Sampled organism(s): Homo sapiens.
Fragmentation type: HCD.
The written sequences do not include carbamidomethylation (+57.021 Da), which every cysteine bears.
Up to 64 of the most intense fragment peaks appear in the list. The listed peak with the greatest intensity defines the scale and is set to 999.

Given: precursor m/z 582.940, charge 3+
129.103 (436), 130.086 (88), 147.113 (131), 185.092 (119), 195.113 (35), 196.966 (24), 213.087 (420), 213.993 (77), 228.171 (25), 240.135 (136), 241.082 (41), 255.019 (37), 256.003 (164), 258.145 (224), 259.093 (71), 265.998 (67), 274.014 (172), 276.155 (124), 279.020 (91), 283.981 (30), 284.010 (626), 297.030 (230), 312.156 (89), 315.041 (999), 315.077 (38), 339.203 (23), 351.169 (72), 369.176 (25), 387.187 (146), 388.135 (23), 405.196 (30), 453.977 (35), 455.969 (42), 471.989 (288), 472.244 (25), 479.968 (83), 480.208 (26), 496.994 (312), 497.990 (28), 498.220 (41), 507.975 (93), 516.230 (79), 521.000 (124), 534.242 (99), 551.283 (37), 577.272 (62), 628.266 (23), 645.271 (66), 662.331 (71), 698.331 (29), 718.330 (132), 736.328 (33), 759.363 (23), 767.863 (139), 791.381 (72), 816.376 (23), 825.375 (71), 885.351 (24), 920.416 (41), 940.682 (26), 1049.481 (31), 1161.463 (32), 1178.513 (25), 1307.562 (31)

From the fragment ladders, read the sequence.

The precursor ion at m/z 582.940 carries charge 3+, so its neutral mass is 1745.798 Da.

The y ions, taken from the C-terminus, build up from water plus a proton (19.018):
y1 147.113: +128.095 = K
y2 276.155: +129.042 = E
y3 405.196: +129.041 = E
y4 534.242: +129.046 = E
y5 662.331: +128.089 = K
y6 791.381: +129.050 = E
y7 920.416: +129.035 = E
y9 1178.513: +258.097 = tentatively E + E
y10 1307.562: +129.049 = E
Last y -> MH+ (whole peptide): 439.24 = residues not identified by this step

b ions in order from the N-terminus, measured from a proton (1.007):
b2 213.087: +212.080 = a gap that may be D + P (this step gives no order)
b3 312.156: +99.069 = V
b ion 698.331: +386.175 = residues not identified by this step

Given the precursor mass, the b ion at 312.156 and the y ion at 1307.562 break bonds that are 128.09 apart: K
Given the precursor mass, the b ion at 698.331 and the y ion at 1178.513 break bonds that are 129.03 apart: E
Given the precursor mass, the b ion at 698.331 and the y ion at 920.416 break bonds that are 129.07 apart: E

Sequence with mass gaps: [212.080 Da]VKEEEEEKEEEK.

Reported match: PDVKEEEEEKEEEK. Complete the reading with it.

The gap of 212.080 is PD, calculated 212.080.
The peptide's calculated mass is 1745.784 Da.

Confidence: 90%
Marked peaks: y1-H2O = 129.103, y1-NH3 = 130.086, y1 = 147.113, a2 = 185.092, b2 = 213.087, y2-H2O = 258.145, y2 = 276.155, b3 = 312.156, y3-H2O = 387.187, int. EEE = 388.135, y3 = 405.196, int. DVKE = 472.244, y4-H2O = 516.230, y4 = 534.242, b5-H2O = 551.283, y10-H2O²⁺ = 645.271, y5 = 662.331, b6 = 698.331, y11²⁺ = 718.330, b12²⁺ = 736.328, y12²⁺ = 767.863, y6 = 791.381, y13-H2O²⁺ = 816.376, y13²⁺ = 825.375, y7 = 920.416, y8 = 1049.481, y9-NH3 = 1161.463, y9 = 1178.513, y10 = 1307.562